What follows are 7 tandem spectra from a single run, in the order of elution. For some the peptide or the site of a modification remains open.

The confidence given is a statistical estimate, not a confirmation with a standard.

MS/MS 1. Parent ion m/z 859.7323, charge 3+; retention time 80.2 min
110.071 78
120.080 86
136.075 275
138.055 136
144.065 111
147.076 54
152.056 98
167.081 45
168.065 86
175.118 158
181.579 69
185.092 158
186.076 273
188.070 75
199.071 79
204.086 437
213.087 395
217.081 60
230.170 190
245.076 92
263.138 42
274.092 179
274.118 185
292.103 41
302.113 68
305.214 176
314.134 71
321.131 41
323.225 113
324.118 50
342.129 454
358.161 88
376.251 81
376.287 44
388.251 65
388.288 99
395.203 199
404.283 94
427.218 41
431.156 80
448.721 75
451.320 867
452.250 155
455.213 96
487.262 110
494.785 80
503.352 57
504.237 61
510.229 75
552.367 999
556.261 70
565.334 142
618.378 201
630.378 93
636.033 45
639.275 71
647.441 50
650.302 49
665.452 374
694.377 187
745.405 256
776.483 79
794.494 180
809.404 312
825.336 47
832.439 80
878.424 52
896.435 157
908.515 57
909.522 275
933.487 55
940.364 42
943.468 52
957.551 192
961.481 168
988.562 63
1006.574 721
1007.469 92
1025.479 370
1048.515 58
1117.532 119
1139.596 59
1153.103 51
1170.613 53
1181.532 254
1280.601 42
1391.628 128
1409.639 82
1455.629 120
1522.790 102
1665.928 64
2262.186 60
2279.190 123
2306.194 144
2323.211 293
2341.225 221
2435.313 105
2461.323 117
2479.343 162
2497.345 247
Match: (tmtpro)-M(ox)LEDSESS(ph)YEPDELTK(tmtpro)
Confidence in the match: tentative
Close rivals: (tmtpro)-M(ox)LEDSES(ph)SYEPDELTK(tmtpro) (speculative)
These differ only in where the modification sits.
Interpreted peaks (top candidate): 451.320 y1 +K(tmtpro) | 552.367 y2 +T | 665.452 y3 +L | 794.494 y4 +E | 909.522 y5 +D | 1006.574 y6 +P | 452.250 b1 +(tmtpro)-M(ox) | 565.334 b2 +L | 694.377 b3 +E | 809.404 b4 +D | 896.435 b5 +S | 1025.479 b6 +E | 647.441 y3-H2O | 776.483 y4-H2O | 988.562 y6-H2O | 494.785 y6-H2O++ | 630.378 b3-CH4SO | 745.405 b4-CH4SO | 832.439 b5-CH4SO | 878.424 b5-H2O | 961.481 b6-CH4SO | 1007.469 b6-H2O | 1048.515 b7-CH4SO | 1181.532 b8-H3PO4 | 324.118 int. EPD-H2O | 342.129 int. EPD | 358.161 int. LED | 455.213 int. PDEL | 556.261 int. PDELT | 136.075 Y immonium | 305.214 whole tag

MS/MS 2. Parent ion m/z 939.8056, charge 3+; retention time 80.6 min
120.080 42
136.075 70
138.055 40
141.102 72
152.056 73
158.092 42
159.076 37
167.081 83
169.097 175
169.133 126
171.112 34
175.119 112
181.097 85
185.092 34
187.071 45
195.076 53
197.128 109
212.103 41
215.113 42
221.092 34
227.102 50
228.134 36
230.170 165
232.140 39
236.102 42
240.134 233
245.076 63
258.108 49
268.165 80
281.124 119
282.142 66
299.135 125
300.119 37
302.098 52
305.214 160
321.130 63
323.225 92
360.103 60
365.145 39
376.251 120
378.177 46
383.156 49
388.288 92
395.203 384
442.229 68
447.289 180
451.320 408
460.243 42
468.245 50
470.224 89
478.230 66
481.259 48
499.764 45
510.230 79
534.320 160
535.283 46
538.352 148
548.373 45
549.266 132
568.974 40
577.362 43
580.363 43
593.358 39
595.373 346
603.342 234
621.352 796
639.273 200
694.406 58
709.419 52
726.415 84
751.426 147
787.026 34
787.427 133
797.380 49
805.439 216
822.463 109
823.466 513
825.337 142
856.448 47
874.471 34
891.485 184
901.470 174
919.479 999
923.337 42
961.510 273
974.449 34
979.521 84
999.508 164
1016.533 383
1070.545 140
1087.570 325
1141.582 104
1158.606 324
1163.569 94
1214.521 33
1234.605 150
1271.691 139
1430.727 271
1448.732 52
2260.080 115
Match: (tmtpro)-AASSPSNPAALPVASDSS(ph)PMGSK(tmtpro)
Confidence in the match: fair
Close rivals: (tmtpro)-AASSPSNPAALPVASDS(ph)SPMGSK(tmtpro) (speculative); (tmtpro)-AASSPSNPAALPVAS(ph)DSSPMGSK(tmtpro) (speculative)
These differ only in where the modification sits.
Interpreted peaks (top candidate): 451.320 y1 +K(tmtpro) | 538.352 y2 +S | 595.373 y3 +G | 726.415 y4 +M | 823.466 y5 +P | 376.251 b1 +(tmtpro)-A | 447.289 b2 +A | 534.320 b3 +S | 621.352 b4 +S | 805.439 b6 +PS | 919.479 b7 +N | 1016.533 b8 +P | 1087.570 b9 +A | 1158.606 b10 +A | 1271.691 b11 +L | 577.362 y3-H2O | 979.521 y7-H3PO4 | 1448.732 y12-H3PO4 | 603.342 b4-H2O | 787.427 b6-H2O | 901.470 b7-H2O | 999.508 b8-NH3 | 1070.545 b9-NH3 | 1141.582 b10-NH3 | 593.358 a4 | 891.485 a7 | 141.102 int. PA-CO | 159.076 int. AS | 167.081 int. SP-H2O | 169.097 int. PA | 169.133 int. PV-CO | 171.112 int. VA | 185.092 int. SP | 197.128 int. PV | 212.103 int. NP | 240.134 int. PAA | 268.165 int. PVA | 281.124 int. PSN-H2O | 299.135 int. PSN | 470.224 int. PVASD | 305.214 whole tag

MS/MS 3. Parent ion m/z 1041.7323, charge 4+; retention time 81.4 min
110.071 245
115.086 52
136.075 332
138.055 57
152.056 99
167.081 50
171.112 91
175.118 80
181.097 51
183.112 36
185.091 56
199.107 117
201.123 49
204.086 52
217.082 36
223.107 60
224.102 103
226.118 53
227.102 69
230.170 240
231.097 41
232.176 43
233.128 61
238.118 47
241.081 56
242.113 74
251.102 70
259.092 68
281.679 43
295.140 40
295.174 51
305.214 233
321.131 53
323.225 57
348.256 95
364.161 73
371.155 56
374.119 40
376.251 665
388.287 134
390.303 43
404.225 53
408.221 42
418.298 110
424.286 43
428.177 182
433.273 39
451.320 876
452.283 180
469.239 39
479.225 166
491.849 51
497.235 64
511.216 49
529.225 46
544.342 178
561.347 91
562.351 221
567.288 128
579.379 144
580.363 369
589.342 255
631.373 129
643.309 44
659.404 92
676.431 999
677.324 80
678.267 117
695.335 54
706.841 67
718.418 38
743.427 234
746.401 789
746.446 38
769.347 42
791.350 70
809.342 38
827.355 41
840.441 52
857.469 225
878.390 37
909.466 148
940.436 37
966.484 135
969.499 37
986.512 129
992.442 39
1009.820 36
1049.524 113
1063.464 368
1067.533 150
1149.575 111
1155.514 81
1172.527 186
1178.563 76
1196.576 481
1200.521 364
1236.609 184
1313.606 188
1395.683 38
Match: (tmtpro)-APASDYGTEPT(ph)PSGPSAPGGTDTTSQLSYENYEK(tmtpro)
Confidence in the match: tentative
Close rivals: (tmtpro)-APASDYGTEPTPS(ph)GPSAPGGTDTTSQLSYENYEK(tmtpro) (speculative); (tmtpro)-APASDYGTEPTPSGPS(ph)APGGTDTTSQLSYENYEK(tmtpro) (speculative); (tmtpro)-APASDYGTEPTPSGPSAPGGTDTTS(ph)QLSYENYEK(tmtpro) (speculative)
These differ only in where the modification sits.
Interpreted peaks (top candidate): 451.320 y1 +K(tmtpro) | 580.363 y2 +E | 743.427 y3 +Y | 857.469 y4 +N | 986.512 y5 +E | 1149.575 y6 +Y | 1236.609 y7 +S | 376.251 b1 +(tmtpro)-A | 544.342 b3 +PA | 631.373 b4 +S | 746.401 b5 +D | 909.466 b6 +Y | 966.484 b7 +G | 1067.533 b8 +T | 1196.576 b9 +E | 562.351 y2-H2O | 281.679 y2-H2O++ | 840.441 y4-NH3 | 1049.524 b8-H2O | 1178.563 b9-H2O | 348.256 a1 | 167.081 int. PS-H2O | 183.112 int. LS-H2O | 185.091 int. PS | 199.107 int. EP-CO | 201.123 int. LS | 217.082 int. TD | 223.107 int. SY-CO | 224.102 int. PSG-H2O | 226.118 int. APG | 227.102 int. EP | 231.097 int. TE | 242.113 int. PSG | 251.102 int. SY | 371.155 int. PASD | 428.177 int. PGGTD | 497.235 int. PSGPSA | 529.225 int. PGGTDT | 136.075 Y immonium | 305.214 whole tag

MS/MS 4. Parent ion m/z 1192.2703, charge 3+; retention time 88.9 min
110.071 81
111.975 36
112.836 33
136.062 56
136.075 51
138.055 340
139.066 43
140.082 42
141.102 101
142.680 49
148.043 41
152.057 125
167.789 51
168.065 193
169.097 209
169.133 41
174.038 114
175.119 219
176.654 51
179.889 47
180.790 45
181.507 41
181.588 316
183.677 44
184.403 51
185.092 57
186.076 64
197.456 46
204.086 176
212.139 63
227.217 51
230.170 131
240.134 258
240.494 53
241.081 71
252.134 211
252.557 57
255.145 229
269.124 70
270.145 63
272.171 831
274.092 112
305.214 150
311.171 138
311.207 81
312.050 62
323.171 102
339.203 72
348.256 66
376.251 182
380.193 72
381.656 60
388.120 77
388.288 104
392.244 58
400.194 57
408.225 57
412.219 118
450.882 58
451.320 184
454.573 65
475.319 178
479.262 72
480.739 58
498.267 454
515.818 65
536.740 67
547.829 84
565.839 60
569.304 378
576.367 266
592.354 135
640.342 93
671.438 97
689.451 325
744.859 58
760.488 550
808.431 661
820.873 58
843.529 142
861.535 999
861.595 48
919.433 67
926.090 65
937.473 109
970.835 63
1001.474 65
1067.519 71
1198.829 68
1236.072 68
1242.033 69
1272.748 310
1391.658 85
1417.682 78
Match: (tmtpro)-AVTIATPATAAPAAVS(ph)AATTTSAQEEPAAAPEPR
Confidence in the match: speculative
Close rivals: (tmtpro)-AVTIATPATAAPAAVSAATTTS(ph)AQEEPAAAPEPR (speculative); (tmtpro)-AVTIATPATAAPAAVSAAT(ph)TTSAQEEPAAAPEPR (speculative); (tmtpro)-AVTIATPATAAPAAVSAATT(ph)TSAQEEPAAAPEPR (speculative)
These differ only in where the modification sits.
Interpreted peaks (top candidate): 175.119 y1 +R | 272.171 y2 +P | 498.267 y4 +PE | 569.304 y5 +A | 640.342 y6 +A | 808.431 y8 +PA | 937.473 y9 +E | 376.251 b1 +(tmtpro)-A | 475.319 b2 +V | 576.367 b3 +T | 689.451 b4 +I | 760.488 b5 +A | 861.535 b6 +T | 1272.748 b11 | 255.145 y2-NH3 | 671.438 b4-H2O | 843.529 b6-H2O | 348.256 a1 | 141.102 int. PA-CO | 169.097 int. PA | 240.134 int. AAP | 252.134 int. ATP-H2O | 270.145 int. ATP | 311.171 int. AAPA | 339.203 int. PAAV | 408.225 int. PAAAP | 412.219 int. PATAA | 305.214 whole tag

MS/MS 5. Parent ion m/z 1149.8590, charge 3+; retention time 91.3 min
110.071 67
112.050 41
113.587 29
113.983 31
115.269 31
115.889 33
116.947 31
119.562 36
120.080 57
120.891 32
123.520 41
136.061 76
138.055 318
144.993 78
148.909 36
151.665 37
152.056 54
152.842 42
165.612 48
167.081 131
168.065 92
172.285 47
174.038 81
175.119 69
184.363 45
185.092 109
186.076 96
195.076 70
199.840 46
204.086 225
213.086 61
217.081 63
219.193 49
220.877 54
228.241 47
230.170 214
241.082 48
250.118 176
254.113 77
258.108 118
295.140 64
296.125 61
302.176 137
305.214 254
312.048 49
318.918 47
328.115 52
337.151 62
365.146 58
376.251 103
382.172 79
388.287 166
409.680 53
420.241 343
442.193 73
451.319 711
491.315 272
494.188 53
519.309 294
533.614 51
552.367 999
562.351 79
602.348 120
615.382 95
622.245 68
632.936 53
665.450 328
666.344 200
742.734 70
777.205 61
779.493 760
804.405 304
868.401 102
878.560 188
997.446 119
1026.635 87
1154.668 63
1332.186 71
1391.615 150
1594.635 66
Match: (tmtpro)-DVM(ox)SDETNNEETES(ph)PSQEFVNITK(tmtpro)
Confidence in the match: tentative
Close rivals: (tmtpro)-DVM(ox)SDET(ph)NNEETESPSQEFVNITK(tmtpro) (speculative); (tmtpro)-DVM(ox)SDETNNEETESPS(ph)QEFVNITK(tmtpro) (speculative); (tmtpro)-DVM(ox)SDETNNEET(ph)ESPSQEFVNITK(tmtpro) (speculative)
These differ only in where the modification sits.
Interpreted peaks (top candidate): 451.319 y1 +K(tmtpro) | 552.367 y2 +T | 665.450 y3 +I | 779.493 y4 +N | 878.560 y5 +V | 1154.668 y7 +EF | 1391.615 y21++ | 420.241 b1 +(tmtpro)-D | 519.309 b2 +V | 666.344 b3 +M(ox) | 868.401 b5 +SD | 997.446 b6 +E | 602.348 b3-CH4SO | 804.405 b5-CH4SO | 491.315 a2 | 167.081 int. PS-H2O | 185.092 int. PS | 258.108 int. QE | 442.193 int. PSQE | 120.080 F immonium | 305.214 whole tag

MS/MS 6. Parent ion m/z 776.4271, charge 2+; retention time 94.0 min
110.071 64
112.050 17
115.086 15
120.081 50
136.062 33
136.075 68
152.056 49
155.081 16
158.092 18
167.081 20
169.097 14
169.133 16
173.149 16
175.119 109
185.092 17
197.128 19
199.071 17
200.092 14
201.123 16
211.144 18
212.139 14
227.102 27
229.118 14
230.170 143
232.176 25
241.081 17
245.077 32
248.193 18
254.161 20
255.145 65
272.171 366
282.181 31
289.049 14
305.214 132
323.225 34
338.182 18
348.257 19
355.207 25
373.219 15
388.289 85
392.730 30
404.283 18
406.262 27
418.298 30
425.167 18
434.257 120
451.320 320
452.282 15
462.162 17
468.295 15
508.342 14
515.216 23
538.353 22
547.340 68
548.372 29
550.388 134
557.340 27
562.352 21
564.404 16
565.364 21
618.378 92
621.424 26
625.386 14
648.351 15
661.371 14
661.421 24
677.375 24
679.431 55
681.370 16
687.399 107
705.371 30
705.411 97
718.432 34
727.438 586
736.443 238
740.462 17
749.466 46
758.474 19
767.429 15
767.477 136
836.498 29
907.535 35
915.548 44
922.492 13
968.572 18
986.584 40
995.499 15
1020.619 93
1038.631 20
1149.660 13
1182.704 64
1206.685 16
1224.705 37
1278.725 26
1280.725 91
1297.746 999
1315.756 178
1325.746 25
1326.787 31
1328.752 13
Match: (tmtpro)-ELASPLALT(ph)PR
Confidence in the match: tentative
Close rivals: (tmtpro)-ELAS(ph)PLALTPR (tentative)
These differ only in where the modification sits.
Interpreted peaks (top candidate): 175.119 y1 +R | 272.171 y2 +P | 434.257 b1 +(tmtpro)-E | 547.340 b2 +L | 618.378 b3 +A | 705.411 b4 +S | 915.548 b6 +PL | 986.584 b7 +A | 158.092 y1-NH3 | 254.161 y2-H2O | 255.145 y2-NH3 | 355.207 y3-H3PO4 | 468.295 y4-H3PO4 | 749.466 y7-H3PO4 | 836.498 y8-H3PO4 | 907.535 y9-H3PO4 | 1020.619 y10-H3PO4 | 687.399 b4-H2O | 968.572 b7-H2O | 1182.704 b9-H3PO4 | 406.262 a1 | 727.438 p-H3PO4++ | 767.429 p-H2O++ | 282.181 int. PLA | 305.214 whole tag

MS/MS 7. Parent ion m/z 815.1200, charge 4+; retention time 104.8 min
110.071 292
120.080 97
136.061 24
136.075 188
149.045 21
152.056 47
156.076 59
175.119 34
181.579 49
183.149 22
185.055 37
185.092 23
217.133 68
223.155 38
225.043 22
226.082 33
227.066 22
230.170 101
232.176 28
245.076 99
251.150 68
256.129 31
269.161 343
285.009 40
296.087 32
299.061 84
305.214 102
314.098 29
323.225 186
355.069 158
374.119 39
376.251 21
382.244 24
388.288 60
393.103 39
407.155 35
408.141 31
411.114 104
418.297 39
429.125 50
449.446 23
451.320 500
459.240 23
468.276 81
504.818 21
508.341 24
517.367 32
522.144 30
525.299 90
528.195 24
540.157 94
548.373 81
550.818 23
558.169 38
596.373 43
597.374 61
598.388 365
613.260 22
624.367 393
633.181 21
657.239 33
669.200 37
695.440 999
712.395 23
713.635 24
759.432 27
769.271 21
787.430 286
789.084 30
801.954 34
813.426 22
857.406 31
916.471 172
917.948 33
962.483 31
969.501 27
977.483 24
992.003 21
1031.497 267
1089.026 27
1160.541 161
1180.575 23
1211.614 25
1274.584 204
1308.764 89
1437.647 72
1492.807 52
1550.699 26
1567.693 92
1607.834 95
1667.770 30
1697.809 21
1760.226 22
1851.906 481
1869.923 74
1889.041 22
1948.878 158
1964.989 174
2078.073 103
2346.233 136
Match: (tmtpro)-YGVYEDENYEVES(ph)DDEEIPFK(tmtpro)
Confidence in the match: firm
Chemical formula: C130[13C]14H208N25[15N]4O54P
Error: -0.0 ppm
Residues the ladder does not order: E10-I18
Interpreted peaks: 451.320 y1 +K(tmtpro) | 598.388 y2 +F | 695.440 y3 +P | 468.276 b1 +(tmtpro)-Y | 525.299 b2 +G | 624.367 b3 +V | 787.430 b4 +Y | 916.471 b5 +E | 1031.497 b6 +D | 1160.541 b7 +E | 1274.584 b8 +N | 1437.647 b9 +Y | 596.373 a3 | 759.432 a4 | 227.066 int. ED-H2O | 245.076 int. ED | 374.119 int. EDE | 407.155 int. ENY | 408.141 int. YED | 120.080 F immonium | 136.075 Y immonium | 305.214 whole tag

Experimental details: The biological source of the sample is Mus musculus. Sample details: material: chondrocytes; extract: phosphopeptide enriched (Fe-NTA); fraction: 10. The sample was digested using trypsin. Mass spectrometer used: Orbitrap Fusion Lumos.